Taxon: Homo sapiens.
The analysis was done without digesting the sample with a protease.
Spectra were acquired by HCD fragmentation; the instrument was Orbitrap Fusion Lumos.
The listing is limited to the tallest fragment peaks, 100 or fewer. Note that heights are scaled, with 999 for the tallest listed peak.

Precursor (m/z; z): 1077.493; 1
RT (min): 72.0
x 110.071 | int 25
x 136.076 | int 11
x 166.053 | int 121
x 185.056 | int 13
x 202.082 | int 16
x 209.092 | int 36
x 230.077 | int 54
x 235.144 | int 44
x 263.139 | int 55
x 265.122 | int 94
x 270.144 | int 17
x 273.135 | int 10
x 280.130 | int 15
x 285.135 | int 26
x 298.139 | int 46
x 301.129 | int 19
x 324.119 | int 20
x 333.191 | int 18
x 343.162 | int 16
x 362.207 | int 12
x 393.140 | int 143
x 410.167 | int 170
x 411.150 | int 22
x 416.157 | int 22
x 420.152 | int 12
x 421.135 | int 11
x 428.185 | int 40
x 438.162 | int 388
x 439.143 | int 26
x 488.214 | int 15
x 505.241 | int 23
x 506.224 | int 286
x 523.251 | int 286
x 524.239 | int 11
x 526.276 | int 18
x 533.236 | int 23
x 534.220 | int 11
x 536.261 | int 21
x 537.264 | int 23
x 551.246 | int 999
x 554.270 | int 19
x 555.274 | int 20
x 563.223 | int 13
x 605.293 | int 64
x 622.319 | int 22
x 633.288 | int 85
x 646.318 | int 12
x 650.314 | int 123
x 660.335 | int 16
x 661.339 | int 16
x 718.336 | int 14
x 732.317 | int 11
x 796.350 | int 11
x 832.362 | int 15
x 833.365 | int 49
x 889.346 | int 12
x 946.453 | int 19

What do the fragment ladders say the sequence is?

The precursor, m/z 1077.493 with charge state 1+, has neutral mass 1076.486 Da.

y series, C-terminal end first, starting from the mass of water plus a proton (19.018):
y1 166.053: +147.035 = M(+15.99)
y2 265.122: +99.069 = V
y3 428.185: +163.063 = Y
From the last y ion to the intact peptide (MH+): 649.31 = a stretch of undetermined residues

b ladder, starting at 1.007 for a proton, read from the N-terminus:
b2 209.092: +208.085 = a gap that fits A + H (order open)
b3 324.119: +115.027 = D
b4 438.162: +114.043 = N
b5 551.246: +113.084 = L/I
b6 650.314: +99.068 = V
From: last b ion; to: whole peptide (MH+ - H2O); difference: 409.17 = a stretch of undetermined residues

Sequence with mass gaps: [gap 208.085]DNLVYVM(ox). Any L could be I.

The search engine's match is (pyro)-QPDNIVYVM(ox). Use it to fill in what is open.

- (pyro)-QP: calculated 208.085, observed 208.085
Peptide mass: 1076.485 Da (calculated).

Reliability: confident
Labelled peaks: {"y1": 166.053, "y2": 265.122, "y3": 428.185, "b2": 209.092, "b3": 324.119, "b4": 438.162, "b5": 551.246, "b6": 650.314, "b4-H2O": 420.152, "b4-NH3": 421.135, "b5-H2O": 533.236, "b5-NH3": 534.220, "b6-NH3": 633.288, "b7-NH3": 796.350, "a4": 410.167, "a5": 523.251, "a6": 622.319, "DN-CO internal": 202.082, "DN internal": 230.077, "VY-CO internal": 235.144, "VY internal": 263.139, "DNI internal": 343.162, "VYV internal": 362.207, "Imm-Y": 136.076}